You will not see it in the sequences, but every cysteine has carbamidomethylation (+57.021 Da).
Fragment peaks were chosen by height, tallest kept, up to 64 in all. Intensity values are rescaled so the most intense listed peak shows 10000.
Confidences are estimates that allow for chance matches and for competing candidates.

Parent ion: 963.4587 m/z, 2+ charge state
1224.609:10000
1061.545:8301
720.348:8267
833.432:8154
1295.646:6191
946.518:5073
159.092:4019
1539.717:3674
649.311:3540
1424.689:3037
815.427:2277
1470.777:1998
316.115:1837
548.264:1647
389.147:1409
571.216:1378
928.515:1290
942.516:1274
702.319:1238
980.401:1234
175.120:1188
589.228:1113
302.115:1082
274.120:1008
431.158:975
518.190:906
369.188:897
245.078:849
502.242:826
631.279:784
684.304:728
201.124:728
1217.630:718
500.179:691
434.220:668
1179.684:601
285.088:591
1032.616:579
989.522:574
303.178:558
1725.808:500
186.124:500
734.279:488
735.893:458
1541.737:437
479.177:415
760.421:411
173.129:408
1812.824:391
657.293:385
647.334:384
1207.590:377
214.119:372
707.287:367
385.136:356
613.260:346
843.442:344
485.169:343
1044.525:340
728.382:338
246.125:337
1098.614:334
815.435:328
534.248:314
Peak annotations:
* 175.120 = y1
* 303.178 = y2
* 434.220 = y3
* 548.264 = y4
* 649.311 = y5
* 720.348 = y6
* 833.432 = y7
* 946.518 = y8
* 1061.545 = y9
* 1224.609 = y10
* 1295.646 = y11
* 1424.689 = y12
* 1539.717 = y13
* 1725.808 = y14
* 1812.824 = y15
* 201.124 = b2
* 631.279 = b5
* 980.401 = b8
* 815.427 = y7-H2O
* 928.515 = y8-H2O
* 1044.525 = y9-NH3
* 1207.590 = y10-NH3
* 613.260 = b5-H2O
* 684.304 = b6-H2O
* 173.129 = a2
* 245.078 = int DE
* 246.125 = int SW-CO
* 274.120 = int SW
* 302.115 = int WD
* 316.115 = int DEA
* 389.147 = int SWD
* 431.158 = int WDE
* 479.177 = int DEAY
* 518.190 = int SWDE
* 159.092 = W immonium
Proposed peptide: ISWDEAYDIIATNMQR
Confidence: very strong
Monoisotopic mass: 1924.8989 Da
Precursor error: +2.0 ppm
Intensity explained: 82%
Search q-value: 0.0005
Observed mass: 1924.903 Da
Order taken from the database: none

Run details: The sample is from Enterobacter cloacae. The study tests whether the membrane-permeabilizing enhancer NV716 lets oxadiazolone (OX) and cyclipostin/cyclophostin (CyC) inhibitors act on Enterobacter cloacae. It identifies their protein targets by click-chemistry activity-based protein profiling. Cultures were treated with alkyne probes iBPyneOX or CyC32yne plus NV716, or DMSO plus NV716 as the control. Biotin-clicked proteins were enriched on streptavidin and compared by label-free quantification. Protease used: trypsin. Mass spectrometer: Q Exactive Plus. Fragments with a clear isotope pattern were recalculated as singly charged ions.